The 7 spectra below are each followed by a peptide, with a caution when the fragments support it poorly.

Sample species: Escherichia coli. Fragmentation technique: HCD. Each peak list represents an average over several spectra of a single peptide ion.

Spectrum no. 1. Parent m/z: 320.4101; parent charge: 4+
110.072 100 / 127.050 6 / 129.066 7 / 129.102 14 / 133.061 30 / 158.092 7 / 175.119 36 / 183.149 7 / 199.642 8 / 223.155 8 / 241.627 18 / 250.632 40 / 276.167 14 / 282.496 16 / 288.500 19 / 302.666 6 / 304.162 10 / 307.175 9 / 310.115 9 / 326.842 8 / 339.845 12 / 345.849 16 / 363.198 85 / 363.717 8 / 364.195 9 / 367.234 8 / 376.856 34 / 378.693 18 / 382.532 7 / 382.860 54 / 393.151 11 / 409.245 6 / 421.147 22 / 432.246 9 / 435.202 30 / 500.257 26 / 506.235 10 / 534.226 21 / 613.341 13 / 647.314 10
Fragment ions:
m/z 110.07: Imm-H
m/z 363.20: y3+
m/z 250.63: y4++
m/z 175.12: y1+
m/z 500.26: y4+
m/z 288.50: y7+++
m/z 241.63: y4-H2O++
m/z 345.85: y9+++
m/z 276.17: y2+
m/z 613.34: y5+
m/z 310.12: GDH internal
m/z 364.20: y3+ iso1
m/z 307.18: y5++
m/z 432.25: y7++
m/z 363.72: y6++
m/z 326.84: y8+++
m/z 158.09: y1-NH3+
Suggested sequence: N[Deamidated]QGDHLLHSTR
Match probability: 99%
Share of listed intensity explained: 54% | Source protein: Chaperone protein DnaK (dnaK, P0A6Y8)

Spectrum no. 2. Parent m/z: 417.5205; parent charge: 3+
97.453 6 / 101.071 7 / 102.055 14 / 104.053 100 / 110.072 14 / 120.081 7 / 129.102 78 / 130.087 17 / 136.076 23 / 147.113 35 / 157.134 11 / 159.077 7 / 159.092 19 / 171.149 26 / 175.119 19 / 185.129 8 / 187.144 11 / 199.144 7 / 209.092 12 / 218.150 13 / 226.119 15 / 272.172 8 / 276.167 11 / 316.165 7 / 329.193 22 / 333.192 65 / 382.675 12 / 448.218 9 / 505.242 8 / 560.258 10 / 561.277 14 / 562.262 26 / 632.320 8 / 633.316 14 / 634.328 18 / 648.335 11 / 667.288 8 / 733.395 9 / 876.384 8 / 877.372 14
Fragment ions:
m/z 104.05: Imm-M
m/z 129.10: y1-H2O+
m/z 333.19: y2+
m/z 147.11: y1+
m/z 562.26: y5+
m/z 159.09: Imm-W
m/z 130.09: y1-NH3+
m/z 877.37: y8+
m/z 102.06: Imm-E
m/z 560.26: y10++
m/z 448.22: y3+
m/z 505.24: y4+
m/z 316.17: y2-NH3+
Suggested sequence: MNKDEAGGN[Deamidated]WK
Match probability: 98%
Share of listed intensity explained: 55% | Source protein: UPF0337 protein YjbJ (yjbJ, P68206)

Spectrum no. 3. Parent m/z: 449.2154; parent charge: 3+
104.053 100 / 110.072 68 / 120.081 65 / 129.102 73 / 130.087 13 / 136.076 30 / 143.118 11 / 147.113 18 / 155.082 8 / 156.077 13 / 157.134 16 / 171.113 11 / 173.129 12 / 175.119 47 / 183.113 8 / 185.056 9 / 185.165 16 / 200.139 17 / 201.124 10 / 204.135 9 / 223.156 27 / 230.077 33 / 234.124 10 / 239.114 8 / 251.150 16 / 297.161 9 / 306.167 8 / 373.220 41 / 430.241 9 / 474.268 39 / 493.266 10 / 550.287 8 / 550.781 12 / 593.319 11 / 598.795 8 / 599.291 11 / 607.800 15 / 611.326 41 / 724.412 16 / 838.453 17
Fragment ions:
m/z 104.05: Imm-M
m/z 110.07: Imm-H
m/z 120.08: Imm-F
m/z 175.12: y1+
m/z 611.33: y5+
m/z 373.22: y3+
m/z 474.27: y4+
m/z 230.08: N[Deamidated]N internal
m/z 223.16: LH-CO internal
m/z 838.45: y7+
m/z 251.15: LH internal
m/z 724.41: y6+
m/z 607.80: y10++
m/z 593.32: y5-H2O+
m/z 599.29: y10-NH3++
m/z 493.27: y8++
m/z 297.16: y5-H2O++
m/z 550.29: y9++
m/z 239.11: HT internal
m/z 598.80: y10-H2O++
m/z 306.17: y5++
Suggested sequence: MN[Deamidated]NFNLHTPTR
Match probability: 50%
Runners-up: MNN[Deamidated]FNLHTPTR (50%)
The peaks do not settle the modification site.
Source protein: NADPH-dependent aldehyde reductase YqhD (yqhD, Q46856)

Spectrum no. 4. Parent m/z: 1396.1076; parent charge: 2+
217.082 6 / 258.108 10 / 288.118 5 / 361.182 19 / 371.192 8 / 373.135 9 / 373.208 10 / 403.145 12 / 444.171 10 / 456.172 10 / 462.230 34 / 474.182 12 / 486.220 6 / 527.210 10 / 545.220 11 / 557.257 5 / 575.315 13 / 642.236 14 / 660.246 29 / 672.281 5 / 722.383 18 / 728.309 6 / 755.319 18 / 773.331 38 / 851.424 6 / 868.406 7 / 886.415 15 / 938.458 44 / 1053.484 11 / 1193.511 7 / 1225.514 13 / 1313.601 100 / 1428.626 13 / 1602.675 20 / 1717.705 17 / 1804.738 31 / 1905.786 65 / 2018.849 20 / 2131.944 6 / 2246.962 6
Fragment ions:
m/z 1804.74: y15-NH3+
m/z 1225.51: y20++
m/z 373.21: y3+
m/z 1193.51: y20-CH4SO++
Suggested sequence: N[Deamidated]LIPPTM[Oxidation]WGYNDDVQDYTYDPEK
Match probability: 40%
Runners-up: NLIPPTM[Oxidation]WGYN[Deamidated]DDVQDYTYDPEK (20%); other (40%)
The peaks do not settle the modification site.

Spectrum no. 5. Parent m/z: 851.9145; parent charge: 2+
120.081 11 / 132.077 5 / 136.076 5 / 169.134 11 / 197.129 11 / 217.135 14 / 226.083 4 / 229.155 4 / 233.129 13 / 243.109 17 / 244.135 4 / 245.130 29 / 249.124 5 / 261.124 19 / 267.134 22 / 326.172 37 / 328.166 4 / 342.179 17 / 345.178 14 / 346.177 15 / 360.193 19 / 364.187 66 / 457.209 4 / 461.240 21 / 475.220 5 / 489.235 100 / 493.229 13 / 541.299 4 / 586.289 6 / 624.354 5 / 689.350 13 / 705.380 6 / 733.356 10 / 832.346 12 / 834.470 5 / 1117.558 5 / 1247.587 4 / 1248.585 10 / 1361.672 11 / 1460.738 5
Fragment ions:
m/z 342.18: b3+
m/z 243.11: b2+
m/z 493.23: y8-NH3++
m/z 1361.67: y11+
m/z 1248.59: y10+
m/z 586.29: b5+
m/z 136.08: Imm-Y
m/z 1117.56: y9+
m/z 1460.74: y12+
m/z 226.08: b2-NH3+
Suggested sequence: NQVIMDVEN[Deamidated]HLYAR
Match probability: 90%
Share of listed intensity explained: 16%

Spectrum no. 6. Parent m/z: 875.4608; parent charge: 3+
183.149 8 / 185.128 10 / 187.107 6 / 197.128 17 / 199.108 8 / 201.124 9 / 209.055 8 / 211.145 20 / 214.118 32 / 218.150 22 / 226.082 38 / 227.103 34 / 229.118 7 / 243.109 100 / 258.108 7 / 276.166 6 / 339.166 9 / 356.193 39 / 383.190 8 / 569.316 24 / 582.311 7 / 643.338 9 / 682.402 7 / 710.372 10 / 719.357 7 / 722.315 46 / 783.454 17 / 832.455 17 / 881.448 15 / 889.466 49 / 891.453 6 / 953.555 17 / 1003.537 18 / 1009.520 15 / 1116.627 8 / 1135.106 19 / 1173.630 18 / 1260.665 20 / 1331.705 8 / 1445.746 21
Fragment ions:
m/z 243.11: b2+
m/z 356.19: b3+
m/z 226.08: b2-NH3+
m/z 227.10: PE internal
m/z 569.32: y5+
m/z 211.15: LP internal
m/z 1260.67: y12+
m/z 1135.11: y21++
m/z 1173.63: y11+
m/z 953.56: y9+
m/z 783.45: y7+
m/z 710.37: PELIEQ internal
m/z 339.17: b3-NH3+
m/z 201.12: IN[Deamidated]-CO internal
m/z 1116.63: y10+
m/z 1331.71: y13+
m/z 183.15: LP-CO internal
m/z 199.11: PE-CO internal
m/z 229.12: IN[Deamidated] internal
m/z 682.40: y6+
m/z 258.11: EQ internal
m/z 582.31: PELIE internal
m/z 276.17: y2+
Suggested sequence: NQLPELIEQIN[Deamidated]ASGYGLTLGVHTR
Match probability: 98%
Share of listed intensity explained: 59% | Source protein: Bifunctional protein PutA (putA, P09546)

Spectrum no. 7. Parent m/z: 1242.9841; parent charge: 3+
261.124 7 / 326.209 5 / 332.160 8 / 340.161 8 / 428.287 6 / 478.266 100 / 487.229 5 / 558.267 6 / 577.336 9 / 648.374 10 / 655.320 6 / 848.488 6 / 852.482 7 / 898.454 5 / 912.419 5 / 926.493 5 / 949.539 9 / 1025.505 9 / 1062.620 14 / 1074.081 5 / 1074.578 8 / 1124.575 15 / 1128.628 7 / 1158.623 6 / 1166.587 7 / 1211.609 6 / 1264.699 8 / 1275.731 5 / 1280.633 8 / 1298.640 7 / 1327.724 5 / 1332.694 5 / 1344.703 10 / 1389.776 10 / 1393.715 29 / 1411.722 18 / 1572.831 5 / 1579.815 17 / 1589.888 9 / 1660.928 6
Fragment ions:
m/z 478.27: y4+
m/z 1393.72: b13-H2O+
m/z 1411.72: b13+
m/z 1579.82: b15+
m/z 1124.58: b10+
m/z 1062.62: y10+
m/z 648.37: y6+
m/z 1389.78: y13+
m/z 949.54: y9+
m/z 577.34: y5+
m/z 1025.51: b9+
m/z 1589.89: y15+
m/z 1280.63: b12-H2O+
m/z 1074.58: y20++
m/z 332.16: PYA internal
m/z 261.12: PY internal
m/z 1298.64: b12+
m/z 848.49: y8+
m/z 1158.62: y22++
m/z 1660.93: y16+
m/z 1211.61: b11+
m/z 1275.73: y12+
m/z 912.42: b8+
Suggested sequence: NLPDTSFHLVSSIPAPQN[Deamidated]FASLNNVLTSIAVPYAK
Match probability: 98%
Share of listed intensity explained: 75%